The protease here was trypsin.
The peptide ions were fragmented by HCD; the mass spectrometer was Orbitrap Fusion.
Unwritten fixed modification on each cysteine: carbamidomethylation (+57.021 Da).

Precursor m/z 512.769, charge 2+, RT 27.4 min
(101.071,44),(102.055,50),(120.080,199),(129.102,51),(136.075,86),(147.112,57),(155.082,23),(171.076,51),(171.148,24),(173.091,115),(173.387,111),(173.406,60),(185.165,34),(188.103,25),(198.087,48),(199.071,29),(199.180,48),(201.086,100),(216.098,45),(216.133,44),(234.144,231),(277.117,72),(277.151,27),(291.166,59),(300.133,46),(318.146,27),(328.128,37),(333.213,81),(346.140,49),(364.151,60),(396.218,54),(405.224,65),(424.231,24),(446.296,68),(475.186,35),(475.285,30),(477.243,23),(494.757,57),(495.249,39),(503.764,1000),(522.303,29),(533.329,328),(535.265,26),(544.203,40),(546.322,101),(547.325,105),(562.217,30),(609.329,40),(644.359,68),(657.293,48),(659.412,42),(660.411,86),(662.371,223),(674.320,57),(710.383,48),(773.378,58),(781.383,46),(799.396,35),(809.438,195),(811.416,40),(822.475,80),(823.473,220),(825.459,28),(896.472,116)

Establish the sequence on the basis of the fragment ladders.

Neutral mass 1023.523 Da (precursor m/z 512.769, 2+).

y series, reading in from the C-terminus, initial value water plus a proton (19.018):
y1 147.112: +128.094 = K
y2 234.144: +87.032 = S
y3 333.213: +99.069 = V
y4 446.296: +113.083 = L/I
y5 533.329: +87.033 = S
y6 662.371: +129.042 = E
y7 809.438: +147.067 = F
y8 896.472: +87.034 = S
Beyond the last y ion, up to the whole peptide (MH+): 128.06 = Q

Sequence matched: QSFESLVSK (theoretical mass 1023.524 Da). The mass differences alone cannot distinguish L from I.

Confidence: 0.99
Assignments:
503.76  prec-H2O^2+
533.33  y(5)
234.14  y(2)
662.37  y(6)
120.08  imm(F)
809.44  y(7)
896.47  y(8)
333.21  y(3)
277.12  internal FE
446.30  y(4)
644.36  y(6)-H2O
405.22  y(7)^2+
364.15  internal SFE
773.38  b(7)-H2O
147.11  y(1)
674.32  b(6)-H2O
396.22  y(7)-H2O^2+
129.10  y(1)-H2O
102.06  imm(E)
346.14  b(3)-NH3
198.09  b(2)-H2O
216.10  b(2)
216.13  y(2)-H2O
101.07  a(1)
475.19  b(4)-NH3
562.22  b(5)-NH3
199.07  b(2)-NH3
188.10  a(2)